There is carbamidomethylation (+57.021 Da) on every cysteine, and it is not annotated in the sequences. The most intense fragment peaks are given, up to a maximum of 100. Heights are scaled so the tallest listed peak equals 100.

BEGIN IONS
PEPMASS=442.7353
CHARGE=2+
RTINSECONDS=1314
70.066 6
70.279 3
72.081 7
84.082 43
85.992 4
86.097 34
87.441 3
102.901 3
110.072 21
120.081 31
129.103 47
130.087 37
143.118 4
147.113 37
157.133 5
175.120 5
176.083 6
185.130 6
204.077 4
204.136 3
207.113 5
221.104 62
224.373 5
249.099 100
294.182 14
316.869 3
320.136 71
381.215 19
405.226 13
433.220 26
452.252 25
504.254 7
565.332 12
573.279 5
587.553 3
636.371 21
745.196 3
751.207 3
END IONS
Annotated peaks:
- y(1), 147.113
- y(2), 294.182
- y(3), 381.215
- y(4), 452.252
- y(5), 565.332
- y(6), 636.371
- b(2), 249.099
- b(3), 320.136
- b(4), 433.220
- b(5), 504.254
- y(1)-18, 129.103
- y(1)-17, 130.087
- b(6)-18, 573.279
- a(2), 221.104
- a(4), 405.226
- int AL-28, 157.133
- int AL, 185.130
- immonium K-17, 84.082
- immonium L/I, 86.097
- immonium H, 110.072
- immonium F, 120.081
Possible peptides: {"(-17.03)-QHALASFK": "very strong, 99%"}
Mods: cyclisation to pyroglutamate on the N-terminus | Elemental formula: C41H61N11O11 | Intensity explained: 90% | Bonds covered: 6 of 7 | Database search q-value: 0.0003 | Organism: Sordaria macrospora | Observed mass: 883.456 Da

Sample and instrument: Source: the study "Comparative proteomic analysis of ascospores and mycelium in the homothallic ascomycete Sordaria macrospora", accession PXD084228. The biological source of the sample is Sordaria macrospora. The sample: genotype: wild type; medium: SWG medium. The digestion used trypsin. Peptides were fragmented with HCD and the spectra were recorded on Q Exactive HF.